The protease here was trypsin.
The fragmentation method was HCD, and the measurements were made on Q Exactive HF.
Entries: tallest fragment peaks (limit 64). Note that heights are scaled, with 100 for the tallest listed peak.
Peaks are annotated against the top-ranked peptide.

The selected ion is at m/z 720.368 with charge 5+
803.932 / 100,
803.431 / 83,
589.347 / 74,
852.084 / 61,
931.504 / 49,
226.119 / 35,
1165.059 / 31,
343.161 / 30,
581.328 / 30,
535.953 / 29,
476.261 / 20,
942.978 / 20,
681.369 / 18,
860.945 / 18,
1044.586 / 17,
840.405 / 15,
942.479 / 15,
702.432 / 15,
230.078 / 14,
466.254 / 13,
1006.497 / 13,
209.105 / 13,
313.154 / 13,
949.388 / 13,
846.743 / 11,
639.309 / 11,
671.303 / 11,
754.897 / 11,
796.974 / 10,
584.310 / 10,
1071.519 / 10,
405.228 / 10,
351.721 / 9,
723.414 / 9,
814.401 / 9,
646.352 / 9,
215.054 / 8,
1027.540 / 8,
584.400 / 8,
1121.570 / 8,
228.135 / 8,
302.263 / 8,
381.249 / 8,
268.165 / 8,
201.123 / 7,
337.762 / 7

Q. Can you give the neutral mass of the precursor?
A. Subtract 1.00728 from the m/z and multiply the result by 5: 3596.804 Da.

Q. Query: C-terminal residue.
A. Arginine, R.

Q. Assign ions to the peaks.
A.
* 581.33 = y9^2
* 681.37 = y11^2
* 754.90 = y12^2
* 803.43 = y13^2
* 535.95 = y13^3
* 860.95 = y14^2
* 942.48 = y15^2
* 1006.50 = y16^2
* 1121.57 = y18^2
* 1165.06 = y19^2
* 852.08 = y21^3
* 209.11 = b2
* 405.23 = b4
* 476.26 = b5
* 589.35 = b6
* 702.43 = b7
* 351.72 = b7^2
* 931.50 = b9
* 466.25 = b9^2
* 1044.59 = b10
* 226.12 = PQ internal
* 228.14 = LN internal
* 230.08 = ND internal
* 268.17 = APV internal
* 313.15 = PQS internal
* 343.16 = LND internal
* 381.25 = PVAL internal
* 671.30 = PQSTEQ internal
* 803.93 = y13^2 iso1
* 942.98 = y15^2 iso1

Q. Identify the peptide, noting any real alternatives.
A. HAPVALLNDIPQSTEQYDPFAEHRPPK[Lactyl]IADR (confidence 0.90)

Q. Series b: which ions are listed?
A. b2, b4, b5, b6, b7, b9 and b10.